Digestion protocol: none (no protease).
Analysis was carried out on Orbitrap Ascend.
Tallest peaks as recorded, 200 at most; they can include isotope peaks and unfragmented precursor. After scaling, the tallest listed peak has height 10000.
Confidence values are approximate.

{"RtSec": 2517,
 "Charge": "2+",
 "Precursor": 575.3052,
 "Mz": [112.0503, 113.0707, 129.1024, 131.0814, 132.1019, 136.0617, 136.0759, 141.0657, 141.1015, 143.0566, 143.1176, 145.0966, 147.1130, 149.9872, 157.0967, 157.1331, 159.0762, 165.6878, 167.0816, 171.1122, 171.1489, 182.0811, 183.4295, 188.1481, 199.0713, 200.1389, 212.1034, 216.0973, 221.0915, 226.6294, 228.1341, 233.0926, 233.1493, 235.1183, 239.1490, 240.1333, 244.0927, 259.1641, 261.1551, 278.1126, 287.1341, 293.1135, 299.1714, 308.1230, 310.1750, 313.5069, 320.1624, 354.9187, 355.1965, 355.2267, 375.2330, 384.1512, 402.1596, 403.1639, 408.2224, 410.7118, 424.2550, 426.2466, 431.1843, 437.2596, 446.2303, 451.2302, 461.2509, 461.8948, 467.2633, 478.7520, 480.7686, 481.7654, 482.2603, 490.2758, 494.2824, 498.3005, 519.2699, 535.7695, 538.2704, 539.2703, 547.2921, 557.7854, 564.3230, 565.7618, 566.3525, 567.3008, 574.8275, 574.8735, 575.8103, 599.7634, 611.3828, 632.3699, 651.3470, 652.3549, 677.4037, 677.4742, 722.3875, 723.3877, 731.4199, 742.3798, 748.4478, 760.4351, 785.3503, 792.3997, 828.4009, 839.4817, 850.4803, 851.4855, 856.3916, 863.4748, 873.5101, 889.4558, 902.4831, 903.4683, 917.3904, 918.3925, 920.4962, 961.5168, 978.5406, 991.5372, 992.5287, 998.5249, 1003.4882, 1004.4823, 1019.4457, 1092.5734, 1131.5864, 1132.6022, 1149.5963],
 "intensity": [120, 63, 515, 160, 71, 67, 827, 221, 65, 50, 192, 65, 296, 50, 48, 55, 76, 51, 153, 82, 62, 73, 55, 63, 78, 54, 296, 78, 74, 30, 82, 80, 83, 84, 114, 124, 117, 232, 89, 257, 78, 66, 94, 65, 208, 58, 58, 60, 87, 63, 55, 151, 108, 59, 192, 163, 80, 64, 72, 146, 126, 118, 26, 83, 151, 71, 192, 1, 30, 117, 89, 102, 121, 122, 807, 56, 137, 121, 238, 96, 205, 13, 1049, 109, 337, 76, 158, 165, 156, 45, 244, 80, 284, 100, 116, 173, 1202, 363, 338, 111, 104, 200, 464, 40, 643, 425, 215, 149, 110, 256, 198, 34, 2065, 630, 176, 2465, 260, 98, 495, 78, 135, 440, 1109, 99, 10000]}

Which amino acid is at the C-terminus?
Lysine (K).

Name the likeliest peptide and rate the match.
GTAGDALRFNK
ID confidence: confident

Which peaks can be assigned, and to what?
precursor (1149.5963), y9 (991.5372), y8 (920.4962), y6 (748.4478), y10-NH3++ (538.2704), y1-H2O (129.1024), b10 (1003.4882), y10 (1092.5734), y7 (863.4748), b3-H2O (212.1034), y1 (147.1130), y8-NH3 (903.4683), y5 (677.4037), y4 (564.3230), b2-H2O (141.0657), y3 (408.2224), b8 (742.3798), a2 (131.0814), b5-H2O (384.1512), b9 (889.4558), y4-NH3 (547.2921), int AGD (244.0927), y6-NH3 (731.4199), y8-H2O (902.4831), b5 (402.1596), y2 (261.1551), b4 (287.1341), b2 (159.0762), b5 isotope (403.1639)
Probable second peptide in the scan: AVQKAIPMYK, 2+, precursor 574.83. Ions: b2 (171.1122), b3 (299.1714), y2 (310.1750), b5 (498.3005), b6 (611.3828), y5 (651.3470), y6 (722.3875), b8 (839.4817), y7 (850.4803), y8 (978.5406)